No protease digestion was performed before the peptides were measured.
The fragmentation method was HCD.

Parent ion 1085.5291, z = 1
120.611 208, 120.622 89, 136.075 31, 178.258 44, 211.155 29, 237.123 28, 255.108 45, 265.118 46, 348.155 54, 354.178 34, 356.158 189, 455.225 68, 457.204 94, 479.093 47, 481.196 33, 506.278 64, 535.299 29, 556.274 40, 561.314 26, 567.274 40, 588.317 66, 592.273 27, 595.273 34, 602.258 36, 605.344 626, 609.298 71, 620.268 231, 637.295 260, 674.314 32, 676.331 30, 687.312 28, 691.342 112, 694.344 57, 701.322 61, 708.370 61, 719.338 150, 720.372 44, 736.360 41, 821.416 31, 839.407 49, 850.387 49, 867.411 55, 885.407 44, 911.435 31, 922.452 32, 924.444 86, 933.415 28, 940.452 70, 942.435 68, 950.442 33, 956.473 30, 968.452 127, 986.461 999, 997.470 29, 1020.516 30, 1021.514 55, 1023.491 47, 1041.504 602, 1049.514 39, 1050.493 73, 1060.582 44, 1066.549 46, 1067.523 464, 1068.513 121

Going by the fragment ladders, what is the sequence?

The neutral mass is 1084.522 Da for the 1+ precursor at m/z 1085.5291.

The y-ion series, read from the C-terminus, with a start of 19.018 (water plus a proton):
y 605.344: +586.326 = unidentified residues
y 720.372: +115.028 = D
y 821.416: +101.044 = T
Last y ion to MH+: 264.11 = a gap, perhaps T + Y

b ions in order from the N-terminus, measured from a proton (1.007):
b2 265.118: +264.111 = a gap, perhaps T + Y
b4 481.196: +216.078 = a gap, perhaps C + L/I, or D + T, or E + S
b5 637.295: +156.099 = R
b6 736.360: +99.065 = V
b7 867.411: +131.051 = M
b8 968.452: +101.041 = T
Mass difference, last b ion to MH+ minus H2O: 99.07 = V

Combined: {264.111}TDRVMTV. These steps give only the mass of each gap.

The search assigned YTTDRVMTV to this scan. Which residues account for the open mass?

264.111 = YT (calculated 264.111)
Peptide mass: 1084.522 Da (calculated).

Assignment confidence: 0.99
Peak annotations: 136.075 = imm. Y, 237.123 = a2, 265.118 = b2, 481.196 = b4, 588.317 = y5-NH3, 605.344 = y5, 609.298 = a5, 620.268 = b5-NH3, 637.295 = b5, 708.370 = a6, 719.338 = b6-NH3, 720.372 = y6, 736.360 = b6, 821.416 = y7, 839.407 = a7, 850.387 = b7-NH3, 867.411 = b7, 940.452 = a8, 950.442 = b8-H2O, 968.452 = b8, 1067.523 = precursor-H2O, 1068.513 = precursor-NH3